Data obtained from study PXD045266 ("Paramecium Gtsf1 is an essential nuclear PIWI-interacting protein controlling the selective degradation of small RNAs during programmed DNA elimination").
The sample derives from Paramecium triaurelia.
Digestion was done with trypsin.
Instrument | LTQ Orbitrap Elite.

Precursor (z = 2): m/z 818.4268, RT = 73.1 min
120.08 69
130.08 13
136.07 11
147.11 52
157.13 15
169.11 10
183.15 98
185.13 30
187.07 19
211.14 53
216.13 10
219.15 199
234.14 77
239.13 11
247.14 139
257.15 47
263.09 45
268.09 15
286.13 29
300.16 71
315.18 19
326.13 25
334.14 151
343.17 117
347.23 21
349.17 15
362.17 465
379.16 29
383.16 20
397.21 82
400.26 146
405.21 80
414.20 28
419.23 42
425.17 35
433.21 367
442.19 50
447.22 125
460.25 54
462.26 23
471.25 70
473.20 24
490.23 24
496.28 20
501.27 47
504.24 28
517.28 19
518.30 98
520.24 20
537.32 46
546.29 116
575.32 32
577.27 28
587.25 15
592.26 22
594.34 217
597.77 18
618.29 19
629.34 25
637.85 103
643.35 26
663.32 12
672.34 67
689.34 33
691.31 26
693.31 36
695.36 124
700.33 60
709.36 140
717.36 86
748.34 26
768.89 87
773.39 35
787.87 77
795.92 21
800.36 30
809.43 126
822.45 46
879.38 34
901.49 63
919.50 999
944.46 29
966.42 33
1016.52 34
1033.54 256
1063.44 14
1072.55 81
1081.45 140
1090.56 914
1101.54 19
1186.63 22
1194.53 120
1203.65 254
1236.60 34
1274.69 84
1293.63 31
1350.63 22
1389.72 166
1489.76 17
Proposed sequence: VFDALGNPIDGHGPVK
Certainty: very strong, 99%
Modifications: none | Elemental formula: C74H114N20O22 | Calculated monoisotopic mass: 1634.8417 Da | Residues whose order the peaks leave open: P14-V15
Identified fragments:
147.11: y(1) +K
400.26: y(4) +GPV
537.32: y(5) +H
594.34: y(6) +G
709.36: y(7) +D
822.45: y(8) +I
919.50: y(9) +P
460.25: y(9)²⁺
1033.54: y(10) +N
517.28: y(10)²⁺
1090.56: y(11) +G
1203.65: y(12) +L
1274.69: y(13) +A
637.85: y(13)²⁺
1389.72: y(14) +D
695.36: y(14)²⁺
768.89: y(15)²⁺ +F
247.14: b(2) +VF
362.17: b(3) +D
433.21: b(4) +A
546.29: b(5) +L
717.36: b(7) +GN
1236.60: b(12)
1293.63: b(13) +G
901.49: y(9)-H2O
1016.52: y(10)-NH3
1072.55: y(11)-H2O
1186.63: y(12)-NH3
629.34: y(13)-NH3²⁺
700.33: b(7)-NH3
219.15: a(2)
405.21: a(4)
518.30: a(5)
809.43: prec-H2O²⁺
183.15: int. PI-CO
187.07: int. DA
211.14: int. PI
300.16: int. DAL
334.14: int. FDA
447.22: int. FDAL
120.08: imm. F